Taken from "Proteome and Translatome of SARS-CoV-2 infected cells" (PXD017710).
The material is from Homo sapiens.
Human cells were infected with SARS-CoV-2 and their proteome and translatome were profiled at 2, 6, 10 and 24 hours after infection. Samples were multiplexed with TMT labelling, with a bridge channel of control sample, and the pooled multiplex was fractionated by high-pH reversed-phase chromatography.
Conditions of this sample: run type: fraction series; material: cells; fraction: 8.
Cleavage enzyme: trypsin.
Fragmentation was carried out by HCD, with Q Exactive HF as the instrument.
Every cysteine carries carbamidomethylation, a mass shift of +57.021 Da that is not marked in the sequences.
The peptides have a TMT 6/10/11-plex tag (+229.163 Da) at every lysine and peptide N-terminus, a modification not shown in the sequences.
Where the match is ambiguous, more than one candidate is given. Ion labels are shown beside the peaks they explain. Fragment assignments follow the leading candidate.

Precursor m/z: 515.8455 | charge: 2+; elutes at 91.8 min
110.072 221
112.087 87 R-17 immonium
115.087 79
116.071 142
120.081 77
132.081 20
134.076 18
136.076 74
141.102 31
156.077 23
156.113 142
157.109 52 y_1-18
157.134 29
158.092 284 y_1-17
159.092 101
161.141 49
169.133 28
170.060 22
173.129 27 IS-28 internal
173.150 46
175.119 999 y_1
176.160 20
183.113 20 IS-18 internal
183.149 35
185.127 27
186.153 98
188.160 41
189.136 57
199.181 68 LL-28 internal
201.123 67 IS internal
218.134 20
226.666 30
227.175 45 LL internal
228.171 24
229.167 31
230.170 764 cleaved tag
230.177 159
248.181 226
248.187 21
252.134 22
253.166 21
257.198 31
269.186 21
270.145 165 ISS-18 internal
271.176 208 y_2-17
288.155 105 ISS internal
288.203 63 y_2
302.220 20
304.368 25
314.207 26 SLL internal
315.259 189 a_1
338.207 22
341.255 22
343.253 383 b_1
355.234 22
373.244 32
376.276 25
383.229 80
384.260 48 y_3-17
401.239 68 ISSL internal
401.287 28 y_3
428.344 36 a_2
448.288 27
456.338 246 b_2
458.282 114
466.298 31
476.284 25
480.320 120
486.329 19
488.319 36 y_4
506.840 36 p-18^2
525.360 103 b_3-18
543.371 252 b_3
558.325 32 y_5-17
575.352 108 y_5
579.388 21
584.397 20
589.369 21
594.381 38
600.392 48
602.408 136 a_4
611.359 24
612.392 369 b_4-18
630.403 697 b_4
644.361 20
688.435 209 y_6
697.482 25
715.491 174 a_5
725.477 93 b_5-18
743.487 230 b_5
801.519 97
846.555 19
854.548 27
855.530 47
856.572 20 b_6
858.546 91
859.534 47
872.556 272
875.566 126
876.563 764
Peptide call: LISSLLR
Probability correct: 45%
Other possibilities: LLSSLLR (45%)
Leucine and isoleucine cannot be told apart here.
Observed mass: 1029.676 Da